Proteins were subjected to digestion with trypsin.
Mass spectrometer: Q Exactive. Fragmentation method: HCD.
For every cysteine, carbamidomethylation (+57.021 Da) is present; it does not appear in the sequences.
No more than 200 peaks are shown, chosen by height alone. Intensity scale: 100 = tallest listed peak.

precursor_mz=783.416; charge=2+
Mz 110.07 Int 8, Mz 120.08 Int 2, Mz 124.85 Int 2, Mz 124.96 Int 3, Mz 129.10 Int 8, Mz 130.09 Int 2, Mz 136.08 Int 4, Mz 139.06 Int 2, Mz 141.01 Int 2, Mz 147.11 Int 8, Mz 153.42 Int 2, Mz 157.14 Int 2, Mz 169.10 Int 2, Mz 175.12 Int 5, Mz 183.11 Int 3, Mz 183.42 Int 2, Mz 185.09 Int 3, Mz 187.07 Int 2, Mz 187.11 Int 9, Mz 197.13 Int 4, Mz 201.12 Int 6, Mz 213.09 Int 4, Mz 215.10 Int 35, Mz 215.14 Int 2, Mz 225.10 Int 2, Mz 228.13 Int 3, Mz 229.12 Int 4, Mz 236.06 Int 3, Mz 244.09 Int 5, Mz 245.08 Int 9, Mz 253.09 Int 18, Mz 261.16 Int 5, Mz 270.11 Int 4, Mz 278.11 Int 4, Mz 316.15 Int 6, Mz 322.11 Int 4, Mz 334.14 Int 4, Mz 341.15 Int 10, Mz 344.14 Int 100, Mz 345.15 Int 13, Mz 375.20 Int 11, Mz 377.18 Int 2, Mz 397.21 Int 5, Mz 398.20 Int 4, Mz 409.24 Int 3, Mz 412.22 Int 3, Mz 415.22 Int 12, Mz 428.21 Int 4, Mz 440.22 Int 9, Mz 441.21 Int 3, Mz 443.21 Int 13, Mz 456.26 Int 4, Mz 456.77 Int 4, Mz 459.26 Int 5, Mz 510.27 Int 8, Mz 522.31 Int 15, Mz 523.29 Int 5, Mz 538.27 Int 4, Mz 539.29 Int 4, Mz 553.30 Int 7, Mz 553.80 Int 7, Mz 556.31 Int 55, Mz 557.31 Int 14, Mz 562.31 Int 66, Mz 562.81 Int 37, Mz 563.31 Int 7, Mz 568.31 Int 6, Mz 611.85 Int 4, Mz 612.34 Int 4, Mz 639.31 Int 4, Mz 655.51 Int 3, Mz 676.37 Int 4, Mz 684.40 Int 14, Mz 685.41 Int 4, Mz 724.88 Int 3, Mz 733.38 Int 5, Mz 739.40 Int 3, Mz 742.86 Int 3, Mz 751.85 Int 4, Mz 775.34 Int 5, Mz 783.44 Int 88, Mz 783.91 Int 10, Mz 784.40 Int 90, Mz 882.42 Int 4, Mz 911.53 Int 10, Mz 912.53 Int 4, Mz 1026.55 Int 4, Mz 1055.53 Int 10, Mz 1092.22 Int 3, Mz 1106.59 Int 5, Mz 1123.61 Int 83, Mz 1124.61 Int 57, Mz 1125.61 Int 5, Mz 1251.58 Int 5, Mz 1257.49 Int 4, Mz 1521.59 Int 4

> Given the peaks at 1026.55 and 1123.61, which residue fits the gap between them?
The gap is 97.06, which matches proline (P), residue mass 97.05.

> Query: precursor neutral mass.
Mass (neutral) 1564.817 Da, computed as (m/z − 1.00728) × 2.

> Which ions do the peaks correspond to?
y1-H2O at 129.10 | y1-NH3 at 130.09 | y1 at 147.11 | internal PD-CO at 185.09 | a2 at 187.11 | internal VP at 197.13 | internal EV-CO at 201.12 | internal PD at 213.09 | b2 at 215.10 | internal GAV at 228.13 | internal EV at 229.12 | internal DGA at 244.09 | internal DE at 245.08 | y2 at 261.16 | internal PDG at 270.11 | a3 at 316.15 | internal PDGA at 341.15 | b3 at 344.14 | b3 M+1 at 345.15 | a4 at 415.22 | internal PDGAV at 440.22 | b4 at 443.21 | y9(2+) at 456.26 | y9(2+) M+1 at 456.77 | y4 at 459.26 | y5-NH3 at 539.29 | y11-H2O(2+) at 553.30 | y11-NH3(2+) at 553.80 | y5 at 556.31 | y5 M+1 at 557.31 | y11(2+) at 562.31 | y11(2+) M+1 at 562.81 | y11(2+) M+2 at 563.31 | internal PDGAVK at 568.31 | y12(2+) at 611.85 | y12(2+) M+1 at 612.34 | y13(2+) at 676.37 | y6 at 684.40 | y6 M+1 at 685.41 | y14-H2O(2+) at 724.88 | b9 at 882.42 | y9 at 911.53 | y9 M+1 at 912.53 | y10 at 1026.55 | y11-NH3 at 1106.59 | y11 at 1123.61 | y11 M+1 at 1124.61 | y11 M+2 at 1125.61

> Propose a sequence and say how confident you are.
VDEVPDGAVKPPTNK
Chance of being right: 99%

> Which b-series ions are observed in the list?
b2, b3, b4 and b9.

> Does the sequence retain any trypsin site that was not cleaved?
No.

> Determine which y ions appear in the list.
y1, y2, y4, y5, y6, y9, y10, y11, y12 and y13.